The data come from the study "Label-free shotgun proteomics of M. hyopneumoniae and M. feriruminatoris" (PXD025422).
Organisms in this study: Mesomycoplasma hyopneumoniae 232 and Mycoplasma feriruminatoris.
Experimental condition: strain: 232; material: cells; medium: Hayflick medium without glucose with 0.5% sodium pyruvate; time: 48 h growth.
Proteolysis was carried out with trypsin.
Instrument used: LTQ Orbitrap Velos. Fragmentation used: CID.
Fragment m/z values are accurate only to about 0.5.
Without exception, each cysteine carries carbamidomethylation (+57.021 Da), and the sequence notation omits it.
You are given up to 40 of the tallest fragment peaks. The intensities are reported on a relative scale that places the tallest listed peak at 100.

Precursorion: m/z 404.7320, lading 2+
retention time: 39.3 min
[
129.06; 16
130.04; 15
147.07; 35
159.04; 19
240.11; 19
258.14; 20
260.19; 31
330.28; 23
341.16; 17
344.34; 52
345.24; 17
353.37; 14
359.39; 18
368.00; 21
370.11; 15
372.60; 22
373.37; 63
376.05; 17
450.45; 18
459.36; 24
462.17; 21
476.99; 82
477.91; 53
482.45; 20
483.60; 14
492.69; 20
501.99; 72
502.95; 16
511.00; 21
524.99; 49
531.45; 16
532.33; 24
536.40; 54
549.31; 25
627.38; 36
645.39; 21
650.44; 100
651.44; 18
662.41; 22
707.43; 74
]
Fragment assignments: {"129.06": "y1-H2O", "147.07": "y1", "159.04": "b2", "260.19": "y2", "373.37": "y3", "532.33": "b5-NH3", "536.40": "y4", "549.31": "b5", "645.39": "b6-NH3", "650.44": "y5", "651.44": "y5 isotope", "662.41": "b6", "707.43": "y6"}
Top hit: TGNYIIK - firm, 99%
Modifications: none; Monoisotopic mass: 807.4491 Da; Explained intensity: 41%; Backbone bonds with an ion: 6 of 6; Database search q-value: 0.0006; Protein match: Uncharacterized protein (mhp565, Q5ZZZ2); Species: Mesomycoplasma hyopneumoniae; Observed mass: 807.449 Da; Order taken from the database: none